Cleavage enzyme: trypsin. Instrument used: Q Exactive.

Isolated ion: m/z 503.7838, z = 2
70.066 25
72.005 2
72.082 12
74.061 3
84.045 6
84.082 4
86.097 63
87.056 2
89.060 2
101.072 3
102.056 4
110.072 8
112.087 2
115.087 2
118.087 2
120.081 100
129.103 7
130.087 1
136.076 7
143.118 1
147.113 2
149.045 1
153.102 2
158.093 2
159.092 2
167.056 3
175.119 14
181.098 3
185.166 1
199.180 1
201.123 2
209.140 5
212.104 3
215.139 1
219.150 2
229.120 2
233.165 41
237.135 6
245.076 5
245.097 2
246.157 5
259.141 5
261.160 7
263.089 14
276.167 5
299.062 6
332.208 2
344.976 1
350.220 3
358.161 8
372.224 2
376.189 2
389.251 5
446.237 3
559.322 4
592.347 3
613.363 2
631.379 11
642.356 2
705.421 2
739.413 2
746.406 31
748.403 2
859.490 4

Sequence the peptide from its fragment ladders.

Neutral mass 1005.553 Da (precursor m/z 503.7838, 2+).

The y series is read from the C-terminus and starts from water plus a proton (19.018):
y1 175.119: +156.101 = R
y2 276.167: +101.048 = T
y3 389.251: +113.084 = L/I
y5 631.379: +242.128 = a gap that could be E + L/I, or K + N
y6 746.406: +115.027 = D
y7 859.490: +113.084 = L/I
Last y -> MH+ (whole peptide): 147.07 = F

The b series goes from the N-terminus, and its starting value is a proton (1.007):
b2 261.160: +260.153 = a gap that could be F + L/I
b3 376.189: +115.029 = D

These steps get as far as FLD[242.128]LTR, leaving the gaps open. L stands for leucine or isoleucine, which have the same mass.

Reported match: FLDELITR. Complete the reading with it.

242.128 Da is EL, whose residues add up to 242.127.
The whole peptide comes to 1005.549 Da, against 1005.553 measured.

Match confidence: 99%
Marked peaks:
m/z 74.061: immonium T
m/z 84.045: immonium E-H2O
m/z 86.097: immonium L/I
m/z 102.056: immonium E
m/z 112.087: immonium R-NH3
m/z 120.081: immonium F
m/z 158.093: y1-NH3
m/z 175.119: y1
m/z 201.123: int(LD-CO)
m/z 215.139: int(IT)
m/z 229.120: int(LD)
m/z 233.165: a2
m/z 245.076: int(DE)
m/z 259.141: y2-NH3
m/z 261.160: b2
m/z 276.167: y2
m/z 358.161: int(LDE)
m/z 372.224: y3-NH3
m/z 376.189: b3
m/z 389.251: y3
m/z 613.363: y5-H2O
m/z 631.379: y5
m/z 746.406: y6
m/z 859.490: y7
Another precursor seems to contribute: HVILELPM(ox)IAEAR, charge 3, m/z 503.28; its peaks: b2 237.135, y2 246.157, b3 350.220, y4 446.237, y5 559.322, b5 592.347